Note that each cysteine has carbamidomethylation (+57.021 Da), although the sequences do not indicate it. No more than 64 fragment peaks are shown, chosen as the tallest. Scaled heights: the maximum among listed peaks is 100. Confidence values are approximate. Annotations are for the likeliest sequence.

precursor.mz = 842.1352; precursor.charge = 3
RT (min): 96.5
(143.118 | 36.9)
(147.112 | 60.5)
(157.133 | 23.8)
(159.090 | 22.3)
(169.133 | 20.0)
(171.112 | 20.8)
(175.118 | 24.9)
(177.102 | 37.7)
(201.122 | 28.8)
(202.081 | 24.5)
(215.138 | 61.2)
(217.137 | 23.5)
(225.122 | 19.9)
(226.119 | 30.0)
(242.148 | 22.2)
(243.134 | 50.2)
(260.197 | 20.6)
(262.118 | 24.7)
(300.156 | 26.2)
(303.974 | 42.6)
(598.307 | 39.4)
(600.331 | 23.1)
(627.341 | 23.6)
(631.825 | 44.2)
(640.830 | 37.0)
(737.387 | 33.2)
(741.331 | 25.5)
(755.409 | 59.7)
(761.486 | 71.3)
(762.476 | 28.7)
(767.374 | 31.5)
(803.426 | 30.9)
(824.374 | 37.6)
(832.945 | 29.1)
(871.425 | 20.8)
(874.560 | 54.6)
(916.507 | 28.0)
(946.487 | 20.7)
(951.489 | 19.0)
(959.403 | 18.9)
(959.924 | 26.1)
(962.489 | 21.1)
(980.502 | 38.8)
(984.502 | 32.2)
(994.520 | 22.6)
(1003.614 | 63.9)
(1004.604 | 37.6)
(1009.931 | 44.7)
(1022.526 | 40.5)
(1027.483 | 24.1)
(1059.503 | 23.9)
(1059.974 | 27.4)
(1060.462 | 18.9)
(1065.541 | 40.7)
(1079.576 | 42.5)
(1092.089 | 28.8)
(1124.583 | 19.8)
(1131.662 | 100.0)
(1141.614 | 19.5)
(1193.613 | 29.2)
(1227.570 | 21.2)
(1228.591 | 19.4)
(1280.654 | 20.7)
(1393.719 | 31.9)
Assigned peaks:
147.112 → y1
201.122 → int(SL)
202.081 → int(NS)
215.138 → a2
225.122 → b2-H2O
226.119 → int(QP)
242.148 → int(LQ)
243.134 → b2
260.197 → y2
627.341 → b5
631.825 → b11-H2O^2
640.830 → b11^2
737.387 → b6-H2O
755.409 → b6
761.486 → y7
874.560 → y8
962.489 → b8-H2O
980.502 → b8
1003.614 → y9
1079.576 → b9
1092.089 → y19^2
1124.583 → b20-NH3^2
1131.662 → y10
1193.613 → b10
1280.654 → b11
1393.719 → b12
Possible peptides: {"ELVERQPQVNSLQEISSTLLIK": "99%"}
PTMs: none | Elemental formula: C110H190N30O37 | Calculated mass: 2523.3908 Da | Explained intensity: 50% | Precursor neutral mass: 2523.384 Da

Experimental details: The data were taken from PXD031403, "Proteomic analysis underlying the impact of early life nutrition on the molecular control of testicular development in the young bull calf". Sample species: Bos taurus. The sample was digested using trypsin. Spectra from Q Exactive, fragmentation method HCD.